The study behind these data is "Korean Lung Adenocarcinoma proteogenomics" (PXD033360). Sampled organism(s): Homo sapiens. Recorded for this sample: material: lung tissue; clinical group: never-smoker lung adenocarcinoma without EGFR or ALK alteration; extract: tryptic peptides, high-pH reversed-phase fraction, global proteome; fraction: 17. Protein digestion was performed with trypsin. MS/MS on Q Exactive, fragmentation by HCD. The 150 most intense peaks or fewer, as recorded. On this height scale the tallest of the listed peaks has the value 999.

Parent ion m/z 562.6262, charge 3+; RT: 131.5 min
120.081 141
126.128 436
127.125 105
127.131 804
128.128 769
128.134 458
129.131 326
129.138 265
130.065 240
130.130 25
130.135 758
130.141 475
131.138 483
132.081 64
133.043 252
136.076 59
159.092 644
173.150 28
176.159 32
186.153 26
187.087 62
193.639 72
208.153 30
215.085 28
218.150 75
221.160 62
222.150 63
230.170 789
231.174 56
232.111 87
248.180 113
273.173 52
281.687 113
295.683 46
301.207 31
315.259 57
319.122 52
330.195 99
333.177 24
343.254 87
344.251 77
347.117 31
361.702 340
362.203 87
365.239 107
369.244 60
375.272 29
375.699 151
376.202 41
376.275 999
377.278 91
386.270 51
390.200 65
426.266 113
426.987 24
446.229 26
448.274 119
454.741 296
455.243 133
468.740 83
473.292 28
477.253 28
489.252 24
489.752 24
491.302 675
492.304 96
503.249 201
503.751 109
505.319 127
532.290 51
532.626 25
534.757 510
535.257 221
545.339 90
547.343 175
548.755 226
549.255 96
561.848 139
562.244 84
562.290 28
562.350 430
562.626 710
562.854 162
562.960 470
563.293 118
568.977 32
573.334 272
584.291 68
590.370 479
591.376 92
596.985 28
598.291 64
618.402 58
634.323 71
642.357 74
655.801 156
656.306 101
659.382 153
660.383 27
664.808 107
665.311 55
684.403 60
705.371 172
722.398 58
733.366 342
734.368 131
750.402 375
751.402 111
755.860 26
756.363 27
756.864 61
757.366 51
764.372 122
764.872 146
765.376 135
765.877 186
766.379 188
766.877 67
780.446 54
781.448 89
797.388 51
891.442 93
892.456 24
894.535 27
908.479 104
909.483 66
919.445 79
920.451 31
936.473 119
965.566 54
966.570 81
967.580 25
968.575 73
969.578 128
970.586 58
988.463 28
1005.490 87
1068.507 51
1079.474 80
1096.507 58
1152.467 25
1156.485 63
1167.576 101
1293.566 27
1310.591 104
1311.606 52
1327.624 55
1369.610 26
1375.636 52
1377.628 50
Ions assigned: 376.275 is y1 +K(+229.16), 491.302 is y2 +D, 386.270 is b1 +(+229.16)-R, 193.639 is b1²⁺, 222.150 is b2²⁺ +G, 295.683 is b3²⁺ +F, 375.699 is b4²⁺ +C(+57.02), 936.473 is b5 +W, 468.740 is b5²⁺, 1096.507 is b6 +C(+57.02), 548.755 is b6²⁺, 598.291 is b7²⁺ +V, 1310.591 is b8 +D, 655.801 is b8²⁺, 473.292 is y2-H2O, 426.266 is b2-NH3, 573.334 is b3-NH3, 733.366 is b4-NH3, 919.445 is b5-NH3, 1079.474 is b6-NH3, 1293.566 is b8-NH3, 908.479 is a5, 1068.507 is a6, 562.626 is prec³⁺, 319.122 is internal-C(+57.02)W-CO, 347.117 is internal-C(+57.02)W, 120.081 is F immonium, 133.043 is C(cam) immonium, 159.092 is W immonium, 230.170 is intact tag, 126.128 is reporter, 127.125 is reporter, 127.131 is reporter, 128.128 is reporter, 128.134 is reporter, 129.131 is reporter, 129.138 is reporter, 130.130 is reporter, 130.135 is reporter, 130.141 is reporter, 131.138 is reporter, 231.174 is intact tag M+1, 376.202 is b4²⁺ M+1, 377.278 is y1 M+1, 492.304 is y2 M+1, 549.255 is b6²⁺ M+1, 562.960 is prec³⁺ M+1, 563.293 is prec³⁺ M+2, 656.306 is b8²⁺ M+1, 734.368 is b4-NH3 M+1, 909.483 is a5 M+1, 920.451 is b5-NH3 M+1
Suggested sequence: (+229.16)-RGFC(+57.02)WC(+57.02)VDK(+229.16)
Certainty: 99%
Modified residues: a TMT 6/10/11-plex tag on the N-terminus, carbamidomethylation on C4, carbamidomethylation on C6 and a TMT 6/10/11-plex tag on K9 | Formula: C69[13C]8H118N18[15N]2O18S2 | Calculated monoisotopic mass: 1684.8583 Da | Precursor error: -0.9 ppm | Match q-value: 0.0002 | Source protein: Insulin-like growth factor-binding protein 3 (IGFBP3, P17936) | Species: Homo sapiens | Precursor neutral mass: 1684.857 Da | Order not shown by the fragments: none